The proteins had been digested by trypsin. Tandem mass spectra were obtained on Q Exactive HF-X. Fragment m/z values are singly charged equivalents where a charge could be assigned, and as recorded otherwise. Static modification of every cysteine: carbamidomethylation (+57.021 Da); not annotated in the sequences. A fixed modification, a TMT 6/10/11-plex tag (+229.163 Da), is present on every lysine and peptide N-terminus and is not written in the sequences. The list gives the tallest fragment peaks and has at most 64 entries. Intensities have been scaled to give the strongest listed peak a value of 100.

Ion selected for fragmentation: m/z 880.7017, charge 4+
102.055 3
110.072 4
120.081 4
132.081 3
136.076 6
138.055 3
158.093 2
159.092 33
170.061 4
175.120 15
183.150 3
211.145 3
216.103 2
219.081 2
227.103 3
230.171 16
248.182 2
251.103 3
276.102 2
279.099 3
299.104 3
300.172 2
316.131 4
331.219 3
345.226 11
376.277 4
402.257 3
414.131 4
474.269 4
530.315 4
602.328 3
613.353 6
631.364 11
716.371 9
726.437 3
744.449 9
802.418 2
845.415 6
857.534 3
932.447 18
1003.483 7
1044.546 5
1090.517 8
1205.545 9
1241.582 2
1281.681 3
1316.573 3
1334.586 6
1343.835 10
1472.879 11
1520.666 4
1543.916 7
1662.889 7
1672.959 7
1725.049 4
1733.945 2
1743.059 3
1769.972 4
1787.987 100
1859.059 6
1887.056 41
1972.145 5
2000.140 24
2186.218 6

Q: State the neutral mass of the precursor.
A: That works out to 3518.778 Da: (m/z − 1.00728) × 4.

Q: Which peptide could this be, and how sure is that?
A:
  TAQTILEKEAEDVIWEDSASENQEGLR, 99%

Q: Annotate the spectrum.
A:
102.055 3 imm E
110.072 4 unknown
120.081 4 unknown
132.081 3 unknown
136.076 6 unknown
138.055 3 unknown
158.093 2 y1-NH3
159.092 33 imm W
170.061 4 unknown
175.120 15 y1
183.150 3 unknown
211.145 3 unknown
216.103 2 unknown
219.081 2 unknown
227.103 3 unknown
230.171 16 cleaved tag
248.182 2 unknown
251.103 3 unknown
276.102 2 unknown
279.099 3 unknown
299.104 3 unknown
300.172 2 int(IW)
316.131 4 int(WE)
331.219 3 b1
345.226 11 y3
376.277 4 unknown
402.257 3 b2
414.131 4 unknown
474.269 4 y4
530.315 4 b3
602.328 3 y5
613.353 6 b4-H2O
631.364 11 b4
716.371 9 y6
726.437 3 b5-H2O
744.449 9 b5
802.418 2 unknown
845.415 6 y7
857.534 3 b6
932.447 18 y8
1003.483 7 y9
1044.546 5 unknown
1090.517 8 y10
1205.545 9 y11
1241.582 2 unknown
1281.681 3 unknown
1316.573 3 y12-H2O
1334.586 6 y12
1343.835 10 b8
1472.879 11 b9
1520.666 4 y13
1543.916 7 b10
1662.889 7 unknown
1672.959 7 b11
1725.049 4 unknown
1733.945 2 unknown
1743.059 3 unknown
1769.972 4 b12-H2O
1787.987 100 b12
1859.059 6 a13
1887.056 41 b13
1972.145 5 a14
2000.140 24 b14
2186.218 6 b15

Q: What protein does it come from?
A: Ribonuclease H2 subunit A (RNASEH2A, O75792), residues 240 to 266.

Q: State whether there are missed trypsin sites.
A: Missed after K8; count 1.

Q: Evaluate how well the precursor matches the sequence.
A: Error -0.2 ppm vs. calculated m/z 880.7018.